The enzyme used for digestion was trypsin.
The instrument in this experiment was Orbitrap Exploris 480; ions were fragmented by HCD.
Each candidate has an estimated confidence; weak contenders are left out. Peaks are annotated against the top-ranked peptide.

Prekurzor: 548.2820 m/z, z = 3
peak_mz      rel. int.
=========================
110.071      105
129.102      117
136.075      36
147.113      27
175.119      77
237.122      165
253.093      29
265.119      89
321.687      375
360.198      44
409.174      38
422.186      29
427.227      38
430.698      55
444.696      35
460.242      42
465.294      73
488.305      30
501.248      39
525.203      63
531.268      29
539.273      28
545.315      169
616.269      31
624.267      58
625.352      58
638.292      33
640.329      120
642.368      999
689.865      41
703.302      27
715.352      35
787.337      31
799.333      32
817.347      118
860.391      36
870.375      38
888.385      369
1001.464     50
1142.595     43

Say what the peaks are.
y1 +R 175.119; y3 +AN 360.198; y5 +GK 545.315; y6 +P 642.368; y6++ 321.687; y11 1142.595; y12++ +H 640.329; y13++ +V 689.865; y13+++ 460.242; b2 +TY 265.119; b4 +VH 501.248; b5 +D 616.269; b6 +S 703.302; b7 +N 817.347; b7++ 409.174; b8 +A 888.385; b8++ 444.696; b9 +L 1001.464; b7-H2O 799.333; b8-H2O 870.375; a2 237.122; a8 860.391; int. HD 253.093; immonium H 110.071; immonium Y 136.075

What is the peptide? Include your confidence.
TYVHDSNALPGKANR (0.99)